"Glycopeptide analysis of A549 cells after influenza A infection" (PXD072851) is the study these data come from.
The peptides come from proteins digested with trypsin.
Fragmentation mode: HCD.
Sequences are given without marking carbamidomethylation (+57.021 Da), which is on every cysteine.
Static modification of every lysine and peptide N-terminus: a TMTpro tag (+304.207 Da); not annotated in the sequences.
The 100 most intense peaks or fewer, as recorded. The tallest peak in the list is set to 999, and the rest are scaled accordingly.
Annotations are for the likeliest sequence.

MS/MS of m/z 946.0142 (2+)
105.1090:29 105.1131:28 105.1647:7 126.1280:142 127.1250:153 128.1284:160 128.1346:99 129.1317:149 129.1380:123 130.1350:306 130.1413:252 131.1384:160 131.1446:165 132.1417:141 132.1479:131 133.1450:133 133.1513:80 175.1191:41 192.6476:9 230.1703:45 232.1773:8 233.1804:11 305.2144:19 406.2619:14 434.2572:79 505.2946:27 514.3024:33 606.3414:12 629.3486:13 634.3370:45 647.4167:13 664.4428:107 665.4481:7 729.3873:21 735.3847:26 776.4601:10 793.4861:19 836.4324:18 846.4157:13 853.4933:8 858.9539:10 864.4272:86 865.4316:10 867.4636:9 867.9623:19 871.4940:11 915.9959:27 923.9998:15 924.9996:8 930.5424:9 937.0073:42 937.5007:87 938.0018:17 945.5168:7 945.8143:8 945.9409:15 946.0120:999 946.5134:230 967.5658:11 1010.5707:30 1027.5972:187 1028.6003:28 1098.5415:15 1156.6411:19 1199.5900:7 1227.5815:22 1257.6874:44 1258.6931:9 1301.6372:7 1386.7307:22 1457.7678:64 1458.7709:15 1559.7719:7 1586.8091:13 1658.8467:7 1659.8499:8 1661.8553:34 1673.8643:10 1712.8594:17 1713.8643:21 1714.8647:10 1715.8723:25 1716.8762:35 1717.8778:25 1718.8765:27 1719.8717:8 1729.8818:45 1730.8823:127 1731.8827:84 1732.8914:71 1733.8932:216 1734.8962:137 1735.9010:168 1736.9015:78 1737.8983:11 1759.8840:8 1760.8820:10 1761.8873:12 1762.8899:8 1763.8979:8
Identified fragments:
- 175.12: y1
- 664.44: y3
- 793.49: y4
- 930.54: y5
- 1027.60: y6
- 514.30: y6++
- 1156.64: y7
- 1257.69: y8
- 629.35: y8++
- 1386.73: y9
- 1457.77: y10
- 729.39: y10++
- 434.26: b1
- 505.29: b2
- 634.34: b3
- 735.38: b4
- 864.43: b5
- 1098.54: b7
- 1227.58: b8
- 858.95: b10++
- 647.42: y3-NH3
- 776.46: y4-NH3
- 1010.57: y6-NH3
- 846.42: b5-H2O
- 406.26: a1
- 606.34: a3
- 836.43: a5
- 1199.59: a8
- 937.01: p-H2O++
- 937.50: p-NH3++
- 946.01: p++
- 305.21: intact tag
- 126.13: reporter ion
- 127.13: reporter ion
- 128.13: reporter ion
- 128.13: reporter ion
- 129.13: reporter ion
- 129.14: reporter ion
- 130.14: reporter ion
- 130.14: reporter ion
- 131.14: reporter ion
- 131.14: reporter ion
- 132.14: reporter ion
- 132.15: reporter ion
- 133.15: reporter ion
- 133.15: reporter ion
- 665.45: y3 iso1
- 865.43: b5 iso1
- 938.00: p-NH3++ iso1
- 946.51: p++ iso1
- 1028.60: y6 iso1
- 1258.69: y8 iso1
- 1458.77: y10 iso1
Proposed peptide: EAETEPHEGKR (0.99)
Calculated mass: 1890.0092 Da
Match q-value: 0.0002
Source protein: Protein BUD31 homolog (BUD31, P41223)
Residues: 31-41
Order not shown by the fragments: G9-K10